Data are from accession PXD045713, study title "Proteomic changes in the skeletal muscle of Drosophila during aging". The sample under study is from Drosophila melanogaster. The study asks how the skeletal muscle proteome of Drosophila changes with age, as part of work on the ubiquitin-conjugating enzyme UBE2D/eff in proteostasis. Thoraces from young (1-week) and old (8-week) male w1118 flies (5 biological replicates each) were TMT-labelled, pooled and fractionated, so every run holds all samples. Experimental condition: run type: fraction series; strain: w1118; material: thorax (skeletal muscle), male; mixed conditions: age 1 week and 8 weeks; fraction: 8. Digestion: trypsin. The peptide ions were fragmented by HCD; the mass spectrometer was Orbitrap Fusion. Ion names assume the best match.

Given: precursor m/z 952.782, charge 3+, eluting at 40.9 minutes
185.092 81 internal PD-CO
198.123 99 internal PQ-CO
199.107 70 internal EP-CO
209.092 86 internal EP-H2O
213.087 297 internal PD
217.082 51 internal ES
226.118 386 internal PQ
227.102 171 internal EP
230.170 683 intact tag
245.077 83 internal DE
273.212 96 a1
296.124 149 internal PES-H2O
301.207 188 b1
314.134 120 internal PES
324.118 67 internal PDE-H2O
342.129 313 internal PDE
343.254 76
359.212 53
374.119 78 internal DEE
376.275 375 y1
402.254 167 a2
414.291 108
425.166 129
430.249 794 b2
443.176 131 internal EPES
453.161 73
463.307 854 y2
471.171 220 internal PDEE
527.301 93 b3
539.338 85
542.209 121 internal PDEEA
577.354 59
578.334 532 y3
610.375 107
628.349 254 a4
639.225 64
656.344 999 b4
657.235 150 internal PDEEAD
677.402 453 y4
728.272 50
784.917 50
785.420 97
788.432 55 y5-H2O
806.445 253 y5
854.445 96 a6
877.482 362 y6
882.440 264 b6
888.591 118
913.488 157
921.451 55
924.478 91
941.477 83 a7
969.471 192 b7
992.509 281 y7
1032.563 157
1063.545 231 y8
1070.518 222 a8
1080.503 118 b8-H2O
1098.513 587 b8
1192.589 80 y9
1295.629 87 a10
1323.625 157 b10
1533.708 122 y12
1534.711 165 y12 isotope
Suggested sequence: (+229.16)-AEPEPESEPQPDEEADAEVDSK(+229.16) - near certain, 99%
Measured neutral mass: 2855.324 Da